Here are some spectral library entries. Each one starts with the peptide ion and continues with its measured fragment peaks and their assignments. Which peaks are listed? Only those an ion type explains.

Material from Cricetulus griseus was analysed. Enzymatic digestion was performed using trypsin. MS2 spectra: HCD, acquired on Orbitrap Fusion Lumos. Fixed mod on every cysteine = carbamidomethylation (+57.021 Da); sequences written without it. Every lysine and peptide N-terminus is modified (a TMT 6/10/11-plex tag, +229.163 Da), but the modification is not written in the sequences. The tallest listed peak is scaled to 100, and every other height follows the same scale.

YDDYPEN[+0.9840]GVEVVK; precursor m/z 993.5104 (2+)
[
227.1028 | 3 "int PE"
230.1703 | 56 "intact tag"
286.1397 | 2 "int GVE"
365.2396 | 6 "a1"
376.2765 | 30 "y1"
393.2342 | 9 "b1"
399.1515 | 3 "int PEN[+0.9840]G"
401.1667 | 2 "int EN[+0.9840]GV"
475.3445 | 20 "y2"
508.2610 | 23 "b2"
574.4131 | 12 "y3"
623.2877 | 100 "b3"
627.2623 | 4 "int PEN[+0.9840]GVE"
703.4556 | 9 "y4"
758.3562 | 11 "a4"
786.3512 | 22 "b4"
859.5453 | 32 "y6"
883.4050 | 3 "b5"
974.5724 | 12 "y7"
984.4523 | 3 "a6"
1012.4462 | 10 "b6"
1127.4734 | 17 "b7"
1156.5015 | 2 "a8"
1184.4933 | 4 "b8"
1200.6692 | 7 "y9"
1283.5630 | 3 "b9"
1363.7319 | 3 "y10"
1412.6061 | 5 "b10"
]
Confidence in the match: very high

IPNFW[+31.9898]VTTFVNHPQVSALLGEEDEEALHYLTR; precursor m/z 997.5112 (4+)
[
120.0809 | 23 "imm(F)"
175.1191 | 27 "y1"
226.1187 | 36 "int PQ"
230.1703 | 100 "intact tag"
301.1298 | 14 "int HY"
315.2597 | 50 "a1"
325.1874 | 14 "int PQV"
343.2548 | 95 "b1"
345.1907 | 21 "y5(2+)"
389.2516 | 22 "y3"
552.3143 | 54 "y4"
554.3502 | 19 "b3"
577.2408 | 15 "int PNFW[+31.9898]"
689.3730 | 59 "y5"
701.4183 | 14 "b4"
802.4568 | 36 "y6"
873.4937 | 41 "y7"
919.4873 | 44 "b5"
1002.5366 | 29 "y8"
1018.5560 | 18 "b6"
1100.5748 | 13 "b17(2+)"
1101.0747 | 21 "b17(2+) 13C"
1131.5785 | 32 "y9"
1157.1124 | 14 "b18(2+)"
1157.6161 | 24 "b18(2+) 13C"
1246.6064 | 29 "y10"
1375.6453 | 24 "y11"
1466.7876 | 19 "b10"
1561.7124 | 44 "y13"
1580.8290 | 25 "b11"
1674.7926 | 18 "y14"
1717.8882 | 14 "b12"
]
Confidence in the match: high

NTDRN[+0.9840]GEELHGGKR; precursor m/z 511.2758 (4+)
[
175.1190 | 13 "y1"
230.1702 | 12 "intact tag"
272.1354 | 5 "int DR"
344.2137 | 6 "b1"
358.6987 | 13 "b4(2+)"
392.2434 | 8 "y5(2+)"
416.2115 | 88 "b5(2+)"
445.2608 | 6 "b2"
448.7850 | 16 "y6(2+)"
494.9381 | 15 "y11(3+)"
507.0194 | 8 "parent-NH3(4+)"
507.2699 | 6 "parent-NH3(4+) 13C"
509.2441 | 5 "b7(2+)"
513.3074 | 11 "y7(2+)"
560.2881 | 29 "b3"
573.7656 | 19 "b8(2+)"
597.8264 | 8 "y9-NH3(2+)"
606.3390 | 100 "y9(2+)"
629.3939 | 14 "y4-NH3"
630.3078 | 8 "b9(2+)"
663.8522 | 12 "y10(2+)"
]
Confidence in the match: very high

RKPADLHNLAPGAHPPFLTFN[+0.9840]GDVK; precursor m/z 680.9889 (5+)
[
120.0809 | 39 "imm(F)"
230.1705 | 95 "intact tag"
288.0832 | 12 "int N[+0.9840]GD"
376.2767 | 100 "y1"
426.2682 | 23 "b7(3+)"
464.2825 | 60 "b8(3+)"
475.3447 | 50 "y2"
513.8277 | 58 "b5(2+)"
525.6569 | 17 "b10(3+)"
570.3696 | 12 "b6(2+)"
590.3720 | 18 "y3"
638.8998 | 14 "b7(2+)"
647.3929 | 31 "y4"
695.9207 | 28 "b8(2+)"
732.9016 | 13 "y11(2+)"
752.4633 | 21 "b9(2+)"
762.4203 | 38 "y5"
787.9813 | 36 "b10(2+)"
900.5375 | 21 "b13(2+)"
969.0665 | 24 "b14(2+)"
]
Confidence in the match: very high